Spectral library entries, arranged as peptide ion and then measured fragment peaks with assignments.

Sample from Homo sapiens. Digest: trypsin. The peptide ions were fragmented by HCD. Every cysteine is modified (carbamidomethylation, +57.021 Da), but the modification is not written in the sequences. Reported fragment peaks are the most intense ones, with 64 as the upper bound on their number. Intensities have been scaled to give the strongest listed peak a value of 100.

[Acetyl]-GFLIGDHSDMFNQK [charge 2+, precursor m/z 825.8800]
110.072	8	imm(H)
119.750	5	?
120.081	66	imm(F)
129.103	15	y1-H2O
129.420	4	?
136.076	14	?
142.765	5	?
147.113	11	y1
165.171	5	?
169.097	8	?
173.131	5	?
175.119	6	?
175.514	6	?
192.525	7	?
219.113	11	a2
247.108	88	b2
257.161	9	y2-H2O
258.145	33	y2-NH3
268.763	6	?
272.447	8	?
287.605	8	?
295.722	6	?
302.531	7	?
318.494	8	?
332.197	42	a3
360.192	100	b3
389.212	15	y3
503.727	14	y8++
512.183	10	?
528.279	9	?
599.354	10	?
646.287	33	y11++
703.329	11	?
710.733	12	?
713.401	13	?
869.386	19	y7
952.500	10	?
984.443	13	b9
1006.445	13	y8
1115.469	14	b10
1121.470	14	y9
1178.487	81	y10
1262.538	15	b11
1291.567	17	y11
1292.564	26	y11 isotope
Probability: 0.99

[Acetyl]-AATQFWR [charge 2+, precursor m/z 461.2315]
101.071	8	imm(Q)
110.071	8	?
111.092	13	?
119.081	3	?
120.081	18	imm(F)
129.103	12	?
130.066	5	?
130.086	9	?
132.080	5	?
134.429	3	?
136.076	9	?
139.087	13	?
143.082	3	?
144.066	3	?
147.113	11	?
157.097	54	a2
158.093	4	y1-NH3
159.092	32	imm(W)
167.081	13	b2-H2O
170.060	24	?
173.128	4	?
175.119	29	y1
185.092	31	b2
201.125	5	?
230.114	9	internal TQ
250.119	7	?
260.199	3	?
268.130	6	b3-H2O
276.067	3	?
279.590	4	?
286.139	3	b3
290.134	5	?
344.175	10	y2-NH3
361.200	16	y2
365.674	5	?
378.183	5	?
393.731	4	?
395.707	7	y6-H2O++
433.104	15	?
434.715	7	?
434.826	4	?
443.228	7	?
475.267	6	?
508.266	37	y3
523.779	7	?
532.284	19	?
532.798	9	?
550.287	9	?
591.793	3	?
597.806	27	?
619.305	11	y4-NH3
633.328	3	?
635.433	3	?
636.326	34	y4
654.328	4	?
719.376	6	?
720.361	3	?
725.432	4	?
737.375	100	y5
747.371	7	?
779.408	7	?
790.419	10	?
808.410	33	y6
933.677	3	?
Probability: 0.99

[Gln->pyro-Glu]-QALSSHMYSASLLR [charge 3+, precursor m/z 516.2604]
110.072	22	imm(H)
120.081	13	?
129.102	9	?
131.081	5	internal SA-CO
136.076	44	imm(Y)
147.113	4	?
155.081	14	a2
159.076	3	internal SA
173.129	12	internal LS-CO
175.119	21	y1
183.076	12	b2
201.123	9	internal LS
221.084	3	?
225.043	6	?
225.098	24	internal SH
239.095	22	?
268.165	11	a3
269.107	4	internal HM
271.177	5	y2-NH3
276.108	4	?
288.202	27	y2
294.119	10	internal SSH-H2O
296.160	12	b3
301.138	5	?
312.129	29	internal SSH
356.139	12	internal SHM
383.190	4	b4
401.286	25	y3
443.171	16	internal SSHM
464.960	4	?
488.319	100	y4
504.589	3	?
539.280	23	y9++
539.780	29	y9++ isotope
559.354	41	y5
573.790	4	y10-H2O++
578.238	4	?
579.288	5	a6
582.794	12	y10++
583.297	16	y10++ isotope
589.281	9	?
606.234	11	?
607.283	27	b6
617.305	19	y11-H2O++
626.310	51	y11++
628.382	4	y6-H2O
644.282	3	?
646.388	63	y6
675.254	4	?
682.857	5	y12++
685.426	5	?
709.436	5	?
710.321	5	?
722.331	4	?
738.324	31	b7
786.278	3	?
809.450	56	y7
818.383	4	?
820.374	4	?
901.386	16	b8
922.483	11	y8-H2O
940.491	45	y8
970.412	19	b9-H2O
988.410	10	b9
Probability: 0.99

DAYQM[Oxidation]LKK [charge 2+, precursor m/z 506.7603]
119.050	3	?
129.102	27	y1-H2O
130.086	11	y1-NH3
136.076	100	imm(Y)
141.066	7	?
147.113	21	y1
152.071	11	?
159.077	65	a2
159.090	2	?
175.119	2	?
187.071	23	b2
197.128	9	?
204.135	4	?
207.113	5	?
242.186	4	internal LK
249.160	48	?
257.197	3	y2-H2O
275.209	14	y2
277.154	10	?
292.128	11	internal YQ
301.059	2	?
304.162	8	?
305.182	7	?
350.134	7	b3
364.114	2	?
376.220	15	?
381.728	10	y6-CH4SO++
388.292	4	y3
413.728	28	y6++
417.247	5	y7-CH4SO++
419.990	2	?
439.162	5	internal YQM[Oxidation]
449.248	14	y7++
466.255	5	?
471.326	5	y4-CH4SO
474.761	26	parent-CH4SO++
497.755	2	parent-H2O++
498.247	5	parent-NH3++
501.275	2	?
514.912	10	?
519.330	6	?
535.330	12	y4
558.234	5	?
581.378	3	?
582.365	5	?
587.274	2	?
599.389	7	y5-CH4SO
605.290	34	?
625.230	5	b5
630.369	5	?
645.375	2	?
646.359	7	y5-NH3
647.386	9	?
663.393	14	y5
664.386	6	?
700.363	3	?
720.326	9	?
738.342	30	?
762.453	16	y6-CH4SO
807.410	2	?
808.425	5	?
826.446	28	y6
851.426	6	?
960.409	9	?
Probability: 0.99